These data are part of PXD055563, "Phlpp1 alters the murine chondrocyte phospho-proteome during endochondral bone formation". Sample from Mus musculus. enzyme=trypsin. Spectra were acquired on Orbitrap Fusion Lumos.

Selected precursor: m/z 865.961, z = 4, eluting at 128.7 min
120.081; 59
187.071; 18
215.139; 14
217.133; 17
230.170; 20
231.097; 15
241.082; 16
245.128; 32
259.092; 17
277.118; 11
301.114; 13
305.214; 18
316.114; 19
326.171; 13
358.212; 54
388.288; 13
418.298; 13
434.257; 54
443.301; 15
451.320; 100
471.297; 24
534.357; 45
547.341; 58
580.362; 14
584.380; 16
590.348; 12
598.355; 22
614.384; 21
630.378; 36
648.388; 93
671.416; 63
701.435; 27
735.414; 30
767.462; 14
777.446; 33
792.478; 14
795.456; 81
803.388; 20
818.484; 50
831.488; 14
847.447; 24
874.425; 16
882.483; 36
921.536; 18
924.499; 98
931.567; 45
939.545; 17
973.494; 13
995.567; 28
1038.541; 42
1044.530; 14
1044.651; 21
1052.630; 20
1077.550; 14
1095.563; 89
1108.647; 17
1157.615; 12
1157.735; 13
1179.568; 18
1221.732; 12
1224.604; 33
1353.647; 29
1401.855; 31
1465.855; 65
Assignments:
451.320	y1
598.355	y2
735.414	y3
882.483	y4
995.567	y5
1108.647	y6
1221.732	y7
1465.855	y9
818.484	y11^2
434.257	b1
547.341	b2
648.388	b3
795.456	b4
924.499	b5
1038.541	b6
1095.563	b7
1224.604	b8
1353.647	b9
534.357	y2-64
671.416	y3-64
931.567	y5-64
1044.651	y6-64
1157.735	y7-64
1401.855	y9-64
630.378	b3-18
777.446	b4-18
1077.550	b7-18
767.462	a4
187.071	internal GE
215.139	internal IT
217.133	internal PF-28
231.097	internal TE
241.082	internal EE-18
245.128	internal PF
259.092	internal EE
277.118	internal FE
301.114	internal ENG
316.114	internal GEE
358.212	internal LPF
471.297	internal LPFL
584.380	internal PFLIL
120.081	F immonium
305.214	whole tag
First choice: [TMTpro]-EITFENGEELTEEGLPFLILFHM[Oxidation]K[TMTpro]
Reliability: 0.99
Runners-up: none found
PTMs: a TMTpro tag on the N-terminus, oxidation on M23 and a TMTpro tag on K24
Chemical formula: C147[13C]14H248N30[15N]4O47S
Calculated monoisotopic mass: 3459.8133 Da
Intensity explained: 82%
Bonds covered: 18 of 23
Protein's organism: Mus musculus
Measured neutral mass: 3459.815 Da
Residues the ladder does not order: L10-E13, G14-L15, P16-F17